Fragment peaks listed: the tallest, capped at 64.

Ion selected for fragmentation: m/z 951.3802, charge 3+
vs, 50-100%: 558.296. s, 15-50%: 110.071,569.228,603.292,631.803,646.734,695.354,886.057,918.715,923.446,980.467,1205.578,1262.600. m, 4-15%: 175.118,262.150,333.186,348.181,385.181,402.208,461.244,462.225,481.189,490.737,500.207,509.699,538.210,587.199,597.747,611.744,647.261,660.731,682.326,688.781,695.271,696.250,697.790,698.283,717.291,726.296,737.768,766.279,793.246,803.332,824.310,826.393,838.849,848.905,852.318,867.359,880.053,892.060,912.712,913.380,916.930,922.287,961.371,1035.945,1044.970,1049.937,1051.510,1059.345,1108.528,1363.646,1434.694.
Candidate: (ac)-ADRDS(ph)GS(ph)EHGGFATGPGAGPMHPGAASR
Match probability: 99%
Competing matches: none
Mods: acetylation on the N-terminus, phosphorylation on S5 and phosphorylation on S7
Formula: C110H168N38O46P2S
Monoisotopic mass: 2851.1171 Da
Precursor error: +0.6 ppm
Share of listed intensity explained: 66%
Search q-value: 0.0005
From protein: Purine-rich element-binding protein Ab (purab, A0A0R4I9N0)
Residues: 2-29
Protein's organism: Danio rerio
Residues the ladder does not order: A1-R3, S5-E8, H9-F12, G24-A25
Fragment annotation: y_6 (558.30) | y_10 (980.47) | y_13 (1205.58) | y_13^2+ (603.29) | y_9 (923.45) | y_14 (1262.60) | parent-H3PO4^3+ (918.72) | immonium H (110.07) | y_7 (695.35) | b_5-H3PO4 (569.23) | y_14^2+ (631.80) | b_4 (500.21) | y_15 (1363.65) | b_12-H3PO4^2+ (660.73) | y_1 (175.12) | y_10^2+ (490.74) | b_13-H3PO4^2+ (696.25) | b_11-H3PO4^2+ (587.20) | y_11 (1051.51) | y_12 (1108.53) | y_9^2+ (462.23) | y_15^2+ (682.33) | y_5 (461.24) | b_8-H3PO4 (922.29) | b_7-H3PO4 (793.25) | y_20^2+ (916.93) | b_3 (385.18) | b_9-H3PO4 (1059.35) | y_3 (333.19) | b_17-H3PO4^2+ (852.32) | y_7^2+ (348.18) | y_16 (1434.69) | y_2 (262.15) | y_8 (826.39)

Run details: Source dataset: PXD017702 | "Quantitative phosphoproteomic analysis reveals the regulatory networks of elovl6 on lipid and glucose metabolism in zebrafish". Sample organism: Danio rerio. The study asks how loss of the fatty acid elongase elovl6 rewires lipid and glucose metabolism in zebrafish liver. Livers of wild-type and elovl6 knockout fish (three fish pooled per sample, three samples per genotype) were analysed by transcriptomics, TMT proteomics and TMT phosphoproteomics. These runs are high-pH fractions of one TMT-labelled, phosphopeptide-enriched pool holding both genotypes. Experimental condition: material: liver; extract: IMAC phosphopeptide enrichment; tmt mix: wild type and elovl6 knockout livers. Digestion: trypsin. Mass spectrometer: Q Exactive Plus. Fragmentation method: HCD.